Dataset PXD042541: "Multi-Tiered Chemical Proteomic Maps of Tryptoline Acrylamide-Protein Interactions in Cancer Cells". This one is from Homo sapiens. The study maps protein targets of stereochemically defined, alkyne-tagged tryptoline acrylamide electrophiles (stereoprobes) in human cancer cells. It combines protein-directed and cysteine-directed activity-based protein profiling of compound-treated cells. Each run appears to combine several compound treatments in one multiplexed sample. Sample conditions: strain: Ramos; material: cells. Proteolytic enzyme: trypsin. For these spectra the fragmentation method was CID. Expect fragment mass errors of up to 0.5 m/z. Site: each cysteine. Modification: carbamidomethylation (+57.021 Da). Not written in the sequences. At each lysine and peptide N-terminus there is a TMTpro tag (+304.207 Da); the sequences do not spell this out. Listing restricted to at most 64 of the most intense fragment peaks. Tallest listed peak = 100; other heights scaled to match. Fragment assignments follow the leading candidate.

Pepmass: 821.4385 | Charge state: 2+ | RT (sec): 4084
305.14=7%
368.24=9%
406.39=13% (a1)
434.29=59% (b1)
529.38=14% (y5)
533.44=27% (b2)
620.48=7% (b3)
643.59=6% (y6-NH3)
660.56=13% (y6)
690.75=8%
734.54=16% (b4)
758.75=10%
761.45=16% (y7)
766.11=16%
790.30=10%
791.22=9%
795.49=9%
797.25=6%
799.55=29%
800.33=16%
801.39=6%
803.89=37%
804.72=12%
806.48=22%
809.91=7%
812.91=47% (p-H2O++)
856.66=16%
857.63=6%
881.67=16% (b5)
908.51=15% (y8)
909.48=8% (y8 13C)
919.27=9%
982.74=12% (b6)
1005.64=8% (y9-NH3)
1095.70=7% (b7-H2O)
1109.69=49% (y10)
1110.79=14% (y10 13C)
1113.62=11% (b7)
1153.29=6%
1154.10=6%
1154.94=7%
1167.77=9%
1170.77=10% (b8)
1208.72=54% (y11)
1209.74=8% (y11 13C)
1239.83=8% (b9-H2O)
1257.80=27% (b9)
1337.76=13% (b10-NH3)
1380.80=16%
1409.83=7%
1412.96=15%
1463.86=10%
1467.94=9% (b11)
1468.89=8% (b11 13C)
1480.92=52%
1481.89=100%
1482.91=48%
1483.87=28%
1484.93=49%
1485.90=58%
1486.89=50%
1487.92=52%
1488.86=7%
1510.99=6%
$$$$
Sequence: EVSNFTMGSPLR
Match confidence: high
Elemental formula: C65[13C]7H117N17[15N]2O22S; Theoretical neutral mass: 1640.8517 Da; Matched intensity: 39%; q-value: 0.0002; Precursor neutral mass: 1640.862 Da